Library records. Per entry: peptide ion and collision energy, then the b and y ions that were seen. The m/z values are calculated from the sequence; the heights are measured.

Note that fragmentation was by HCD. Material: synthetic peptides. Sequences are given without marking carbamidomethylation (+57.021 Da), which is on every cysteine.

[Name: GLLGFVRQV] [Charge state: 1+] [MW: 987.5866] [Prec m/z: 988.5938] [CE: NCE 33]
mz	abundance	label
171.113	7.7	b2
246.145	15.4	y2
284.197	11.5	b3
341.218	38.5	b4
402.246	30.8	y3
488.287	34.6	b5
501.314	11.5	y4
587.355	15.4	b6
648.383	7.7	y5
705.404	15.4	y6
743.456	100.0	b7
818.488	7.7	y7
871.515	26.9	b8
END

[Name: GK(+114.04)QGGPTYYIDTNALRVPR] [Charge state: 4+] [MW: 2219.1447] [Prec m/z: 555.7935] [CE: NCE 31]
mz	abundance	label
175.119	2.0	y1
186.124	2.0	y3 2+
272.172	1.0	y2
300.167	4.0	b2
356.235	1.0	y6 2+
370.688	2.0	b7 2+
413.256	2.0	y7 2+
428.225	5.0	b3
439.914	2.0	y11 3+
452.220	1.0	b8 2+
463.780	29.0	y8 2+
485.247	1.0	b4
521.294	62.0	y9 2+
542.268	6.0	b5
560.302	2.0	y14 3+
577.836	86.0	y10 2+
639.321	2.0	b6
659.367	100.0	y11 2+
740.369	8.0	b7
740.899	37.0	y12 2+
791.423	12.0	y13 2+
839.949	2.0	y14 2+
868.460	1.0	y15 2+
903.432	9.0	b8
1066.495	3.0	b9
END

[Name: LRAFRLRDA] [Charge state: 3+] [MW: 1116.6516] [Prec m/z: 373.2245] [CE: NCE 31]
mz	abundance	label
205.082	11.9	y2
270.192	32.2	b2
322.703	76.3	b5 2+
341.230	28.8	b3
361.183	32.2	y3
389.222	64.4	y6 2+
424.741	100.0	y7 2+
474.267	72.9	y4
488.298	27.1	b4
END

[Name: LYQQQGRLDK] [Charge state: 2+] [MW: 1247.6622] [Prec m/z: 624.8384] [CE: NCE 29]
mz	abundance	label
147.113	47.0	y1
262.140	28.0	y2
277.155	37.0	b2
486.765	73.0	y8 2+
568.296	73.0	y9 2+
588.346	36.0	y5
716.405	44.0	y6
844.464	72.0	y7
874.453	20.0	b7
972.522	100.0	y8
987.537	17.0	b8
1102.564	37.0	b9
END

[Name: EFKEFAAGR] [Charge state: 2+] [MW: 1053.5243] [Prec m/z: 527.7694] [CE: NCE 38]
mz	abundance	label
175.119	17.0	y1
232.140	7.0	y2
277.118	5.0	b2
303.178	13.0	y3
374.215	28.0	y4
389.714	11.0	y7 2+
405.213	4.0	b3
463.248	1.0	y8 2+
521.283	87.0	y5
534.256	3.0	b4
650.326	100.0	y6
778.421	31.0	y7
END

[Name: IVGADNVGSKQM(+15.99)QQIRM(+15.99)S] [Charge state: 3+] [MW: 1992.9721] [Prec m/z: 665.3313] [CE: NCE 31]
mz	abundance	label
213.160	38.5	b2
253.085	2.2	y2
270.181	15.4	b3
341.218	3.3	b4
409.186	12.1	y3
456.245	2.2	b5
522.270	6.6	y4
591.292	4.4	y9 2+
608.803	2.2	b12 2+
634.808	5.5	y10 2+
650.329	5.5	y5
663.319	37.4	y11 2+
669.357	1.1	b7
712.853	9.9	y12 2+
769.874	15.4	y13 2+
778.388	6.6	y6
862.906	6.6	y15 2+
891.417	100.0	y16 2+
925.423	4.4	y7
940.951	15.4	y17 2+
1053.482	4.4	y8
1325.630	5.5	y11
END

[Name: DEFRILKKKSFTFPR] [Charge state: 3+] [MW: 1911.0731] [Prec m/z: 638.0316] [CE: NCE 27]
mz	abundance	label
441.745	50.0	y7 2+
505.793	25.0	y8 2+
515.806	50.0	b8 2+
579.853	100.0	b9 2+
754.388	100.0	y6
882.483	25.0	y7
902.509	25.0	b7
END

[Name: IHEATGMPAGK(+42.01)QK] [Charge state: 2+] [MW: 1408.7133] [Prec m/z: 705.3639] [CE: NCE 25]
mz	abundance	label
147.113	4.0	y1
251.150	65.0	b2
380.193	40.0	b3
451.230	18.0	b4
552.278	15.0	b5
609.299	6.0	b6
648.822	77.0	y12 2+
670.388	64.0	y6
740.340	36.0	b7
801.429	11.0	y7
858.450	31.0	y8
959.498	31.0	y9
1030.535	45.0	y10
1135.556	4.0	b11
1159.578	100.0	y11
END

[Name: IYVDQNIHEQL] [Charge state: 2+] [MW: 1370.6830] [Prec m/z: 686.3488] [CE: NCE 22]
mz	abundance	label
277.155	85.0	b2
376.223	22.0	b3
491.250	7.0	b4
526.262	19.0	y4
548.275	15.0	y9 2+
619.309	7.0	b5
620.801	38.0	b10 2+
629.807	22.0	y10 2+
753.389	17.0	y6
846.436	7.0	b7
881.448	15.0	y7
996.474	71.0	y8
1095.543	100.0	y9
1258.606	13.0	y10
END

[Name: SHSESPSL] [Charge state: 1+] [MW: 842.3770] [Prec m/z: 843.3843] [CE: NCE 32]
mz	abundance	label
219.134	4.0	y2
225.098	100.0	b2
312.130	36.0	b3
316.187	36.0	y3
403.219	14.0	y4
441.173	34.0	b4
528.205	61.0	b5
619.293	3.0	y6
625.258	2.0	b6
712.290	5.0	b7
756.352	7.0	y7
END